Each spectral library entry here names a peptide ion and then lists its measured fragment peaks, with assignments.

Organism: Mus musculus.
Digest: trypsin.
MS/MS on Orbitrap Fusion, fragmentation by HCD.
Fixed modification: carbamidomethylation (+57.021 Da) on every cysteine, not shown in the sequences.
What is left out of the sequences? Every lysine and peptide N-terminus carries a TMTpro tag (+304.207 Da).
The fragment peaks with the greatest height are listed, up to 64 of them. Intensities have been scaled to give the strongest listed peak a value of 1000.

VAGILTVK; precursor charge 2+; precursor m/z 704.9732
101.744 <30> / 102.496 <26> / 102.808 <31> / 107.073 <38> / 115.449 <32> / 145.419 <43> / 150.716 <47> / 151.430 <43>
161.463 <44> / 164.674 <45> / 173.150 <52> / 173.498 <1000> / 173.507 <100> / 176.190 <52> / 211.202 <53> / 219.412 <49>
230.170 <247> / 233.181 <72> / 237.332 <47> / 305.215 <273> [intact tag] / 335.089 <54> / 361.144 <55> / 376.289 <298> [a1] / 404.284 <684> [b1]
451.321 <684> [y1] / 475.321 <259> [b2] / 476.288 <70> / 476.450 <69> / 476.486 <70> / 532.343 <338> [b3] / 550.390 <248> [y2] / 617.432 <218> [a4]
645.428 <496> [b4] / 651.438 <385> [y3] / 758.511 <438> [b5] / 764.523 <308> [y4] / 841.547 <114> [b6-18] / 859.562 <270> [b6] / 934.628 <184> [y6] / 940.617 <208> [b7-18]
958.629 <147> [b7] / 1005.666 <474> [y7] / 1104.730 <84> / 1179.779 <124> / 1214.504 <63> / 1231.770 <71> / 1246.810 <93> / 1247.806 <307>
1248.805 <382> / 1251.822 <217> / 1252.816 <365> / 1253.824 <422>
Posterior probability: 0.99

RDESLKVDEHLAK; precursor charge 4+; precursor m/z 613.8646
110.072 <347> [imm(H)] / 173.495 <602> / 173.505 <460> / 216.098 <139> / 230.171 <207> / 233.181 <178> / 249.100 <111> [internal EH-18] / 267.109 <114> [internal EH]
305.216 <229> [intact tag] / 353.197 <109> [b3^2] / 367.232 <91> / 376.253 <142> / 386.755 <115> [y4^2] / 388.289 <137> / 404.782 <260> / 451.287 <96>
451.322 <483> [y1] / 476.709 <88> / 476.758 <88> / 476.795 <91> / 476.829 <88> / 488.827 <184> / 508.343 <321> / 517.973 <853> [b8^3]
522.359 <1000> [y2] / 554.348 <346> [y9^3] / 560.989 <391> [b9^3] / 597.342 <267> / 606.675 <634> [b10^3] / 635.039 <119> / 635.383 <99> / 635.444 <456> [y3]
644.369 <154> [b11^3] / 668.046 <114> [b12^3] / 669.408 <125> [b6^2] / 732.948 <97> / 733.455 <529> / 760.774 <113> / 764.438 <116> / 764.774 <261>
765.108 <415> / 768.448 <99> / 776.455 <562> [b8^2] / 830.929 <85> / 831.448 <98> / 832.451 <128> / 840.008 <152> / 840.500 <341>
840.989 <490> / 842.008 <118> / 842.512 <253> / 843.013 <373> / 901.540 <95> [y5] / 909.506 <138> [b10^2] / 1032.585 <197> / 1061.090 <94>
1066.584 <95> / 1067.087 <139> / 1070.599 <142> / 1071.600 <194> / 1084.104 <109> / 1391.756 <106> / 1519.855 <113> / 1529.881 <101>
Posterior probability: 0.99

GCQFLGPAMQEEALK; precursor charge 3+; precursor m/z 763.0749
101.071 <71> [imm(Q)] / 103.852 <54> / 104.801 <50> / 106.492 <52> / 120.081 <285> [imm(F)] / 121.572 <57> / 136.076 <225> / 156.433 <77>
164.589 <67> / 169.098 <83> / 173.497 <1000> / 173.506 <137> / 178.051 <75> / 183.128 <84> / 186.163 <78> / 201.892 <84>
213.088 <90> / 260.082 <90> / 269.724 <81> / 305.216 <154> [intact tag] / 326.172 <106> / 335.150 <180> / 374.668 <95> / 399.202 <158>
418.300 <307> / 425.599 <97> / 443.180 <101> / 451.322 <917> [y1] / 470.696 <104> / 476.560 <102> / 476.597 <113> / 508.348 <102>
548.376 <581> / 561.247 <889> / 564.406 <268> [y2] / 579.382 <186> / 608.356 <97> / 614.424 <129> / 635.441 <161> [y3] / 636.400 <116>
650.329 <162> [b3] / 693.413 <118> / 693.911 <128> / 769.400 <122> [a4] / 791.464 <117> / 795.325 <274> / 797.398 <336> [b4] / 798.941 <114>
829.093 <100> / 864.003 <229> / 910.482 <352> [b5] / 959.466 <120> / 967.502 <325> [b6] / 1033.480 <210> / 1034.483 <219> / 1057.462 <125>
1064.079 <142> / 1067.071 <128> / 1097.513 <174>
Posterior probability: 0.99

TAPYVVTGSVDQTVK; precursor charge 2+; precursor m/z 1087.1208
104.843 <37> / 117.524 <34> / 117.789 <37> / 121.997 <46> / 135.907 <46> / 152.976 <40> / 173.500 <1000> / 177.613 <46>
179.701 <49> / 182.625 <46> / 193.856 <49> / 230.171 <144> / 232.177 <49> / 233.180 <53> / 264.618 <52> / 305.216 <154> [intact tag]
388.258 <55> / 406.263 <417> [b1] / 433.274 <64> / 449.309 <79> [a2] / 451.322 <602> [y1] / 459.292 <103> [b2-18] / 476.449 <56> / 476.504 <56>
476.548 <104> / 476.593 <75> / 476.631 <88> / 477.301 <492> [b2] / 501.340 <56> / 550.391 <154> [y2] / 574.350 <63> [b3] / 622.908 <58>
651.438 <120> [y3] / 698.398 <60> / 709.420 <100> [a4] / 719.405 <59> [b4-18] / 737.417 <296> [b4] / 762.470 <109> [y4-17] / 779.500 <217> [y4] / 808.491 <137> [a5]
836.488 <372> [b5] / 894.524 <136> [y5] / 935.553 <206> [b6] / 988.489 <84> / 993.586 <82> [y6] / 1036.601 <91> [b7] / 1078.116 <69> [precursor-18^2] / 1137.648 <138> [y8]
1143.029 <62> / 1152.655 <72> / 1180.639 <70> / 1214.217 <80> / 1238.690 <329> [y9] / 1337.763 <174> [y10] / 1394.753 <116> [b11] / 1436.825 <80> [y11]
1696.942 <160> [y13] / 1793.147 <75> / 1848.687 <81>
Posterior probability: 0.99

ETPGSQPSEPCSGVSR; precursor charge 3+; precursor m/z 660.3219
101.071 <105> [imm(Q)] / 102.470 <51> / 102.865 <50> / 110.072 <203> / 113.315 <66> / 115.594 <62> / 118.990 <64> / 120.848 <64>
122.423 <57> / 136.076 <178> / 149.501 <73> / 149.522 <87> / 149.536 <138> / 149.543 <208> / 149.551 <317> / 149.557 <472>
149.566 <950> / 149.573 <355> / 149.581 <396> / 149.588 <194> / 149.595 <115> / 149.602 <92> / 149.609 <93> / 149.615 <80>
173.496 <102> / 173.502 <96> / 175.120 <179> [y1] / 187.145 <529> / 212.632 <87> / 215.139 <129> / 226.324 <87> / 259.890 <97>
296.124 <121> / 356.239 <88> / 381.682 <118> [y7^2] / 434.259 <171> [b1] / 483.574 <102> / 520.730 <101> / 535.307 <677> [b2] / 638.680 <181>
689.381 <153> [b4] / 758.404 <127> [b5-18] / 762.358 <1000> [y7] / 776.420 <193> [b5] / 776.545 <101> / 813.351 <101> / 822.177 <96> / 876.471 <107> [a6]
879.461 <112> / 904.469 <120> [b6] / 954.419 <161> / 958.601 <97> / 978.433 <240> [y9] / 1040.444 <215> / 1075.485 <692> [y10] / 1104.446 <144>
1213.311 <104> / 1397.347 <132> / 1584.879 <119> / 1848.520 <146>
Posterior probability: 0.99

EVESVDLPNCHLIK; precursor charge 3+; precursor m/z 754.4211
110.072 <353> [imm(H)] / 120.081 <60> / 173.496 <195> / 173.505 <76> / 212.104 <100> [internal PN] / 217.134 <75> / 230.171 <154> / 233.181 <55>
276.136 <84> / 305.216 <172> [intact tag] / 314.683 <119> / 364.225 <68> / 372.135 <81> [internal PNC] / 373.188 <93> / 376.252 <60> / 388.289 <82>
407.780 <103> [y4^2] / 434.259 <153> [b1] / 450.315 <67> / 451.322 <706> [y1] / 477.302 <55> / 481.199 <72> / 487.794 <77> [y5^2] / 490.295 <97>
533.328 <92> [b2] / 548.377 <75> / 562.350 <65> / 564.406 <473> [y2] / 579.379 <64> / 590.386 <140> / 592.326 <93> / 593.342 <247> [y7^2]
594.285 <58> / 599.361 <107> / 622.278 <113> [internal PNCHL] / 627.356 <277> / 636.402 <104> / 647.383 <53> / 649.885 <146> [y8^2] / 662.370 <190> [b3]
677.491 <330> [y3] / 698.431 <94> / 699.435 <142> / 726.425 <172> / 727.428 <256> / 731.393 <85> [b4-18] / 735.361 <106> [internal PNCHLI] / 749.403 <185> [b4]
779.377 <68> / 780.377 <94> / 792.891 <81> [b11^2] / 814.549 <91> [y4] / 848.469 <116> [b5] / 849.432 <67> [b12^2] / 948.574 <79> / 962.496 <63>
963.498 <1000> [b6] / 1048.580 <68> / 1051.556 <79> / 1076.582 <430> [b7] / 1088.626 <59> [y6] / 1185.674 <151> [y7] / 1287.684 <57> [b9] / 1447.708 <56> [b10]
Posterior probability: 0.99